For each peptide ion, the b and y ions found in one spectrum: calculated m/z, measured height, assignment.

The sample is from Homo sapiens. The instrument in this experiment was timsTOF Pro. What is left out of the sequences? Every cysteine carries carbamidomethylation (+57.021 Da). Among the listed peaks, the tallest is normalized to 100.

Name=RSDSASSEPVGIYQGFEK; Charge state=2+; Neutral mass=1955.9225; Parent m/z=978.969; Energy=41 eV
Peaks
480.245   36 y4
608.304   100 y5
771.367   47 y6
820.343   63 b8
1137.594   30 y10
END

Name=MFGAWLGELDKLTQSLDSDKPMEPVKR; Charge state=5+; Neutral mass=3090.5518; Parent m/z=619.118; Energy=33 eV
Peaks
279.116   100 b2
303.214   42 y2
336.138   23 b3
380.213   50 y6^2+
402.282   37 y3
407.175   41 b4
428.739   69 y7^2+
492.787   41 y8^2+
499.335   90 y4
550.300   42 y9^2+
593.254   29 b5
593.816   22 y10^2+
628.378   47 y5
651.330   21 y11^2+
706.338   40 b6
707.872   46 y12^2+
751.388   49 y13^2+
759.418   44 y6
795.903   11 b14^2+
815.417   43 y14^2+
839.419   9 b15^2+
856.471   99 y7
865.941   10 y15^2+
922.483   52 y16^2+
953.474   37 b17^2+
984.566   45 y8
986.530   35 y17^2+
1044.044   21 y18^2+
1099.593   20 y9
1100.586   9 y19^2+
1250.160   29 y22^2+
1301.652   66 y11
END

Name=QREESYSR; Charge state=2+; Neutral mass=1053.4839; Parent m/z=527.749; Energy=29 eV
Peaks
262.151   81 y2
285.167   41 b2
414.210   24 b3
425.214   33 y3
512.246   97 y4
543.252   53 b4
630.284   23 b5
641.289   100 y5
770.332   65 y6
793.348   27 b6
880.380   27 b7
926.433   12 y7
END